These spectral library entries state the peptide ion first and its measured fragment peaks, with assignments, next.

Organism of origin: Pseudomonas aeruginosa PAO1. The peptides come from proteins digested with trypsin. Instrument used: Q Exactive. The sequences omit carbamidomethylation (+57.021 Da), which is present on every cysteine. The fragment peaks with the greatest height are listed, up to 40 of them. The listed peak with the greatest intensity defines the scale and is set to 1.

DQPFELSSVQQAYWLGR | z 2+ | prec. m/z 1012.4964
-----
175.118	0.10 [y1],
217.133	0.30 [int(PF-CO)],
227.066	0.08 [b2-NH3],
232.140	0.30 [y2],
244.092	0.34 [b2],
245.128	0.30 [int(PF)],
249.158	0.06,
262.151	0.12,
277.118	0.05 [int(FE)],
341.146	0.08 [b3],
345.223	0.20 [y3],
346.176	0.05,
374.170	0.73 [int(PFE)],
487.255	0.30 [int(PFEL)],
531.303	0.33 [y4],
556.277	0.08,
574.287	0.11 [int(PFELS)],
617.253	0.11 [b5],
643.306	0.06,
676.321	0.06,
694.368	0.21 [y5],
730.341	0.08 [b6],
765.403	0.22 [y6],
882.448	0.06,
890.951	0.13 [y15^2],
893.460	0.24 [y7],
919.445	0.08,
1004.497	0.09 [y8-NH3],
1006.484	0.13,
1021.520	0.57 [y8],
1077.511	0.09,
1120.589	0.24 [y9],
1207.621	0.49 [y10],
1292.604	0.09,
1294.650	1.00 [y11],
1407.734	0.59 [y12],
1536.781	0.34 [y13],
1683.840	0.13 [y14],
1684.821	0.10,
1780.891	0.26 [y15]
-----
Confidence: 99%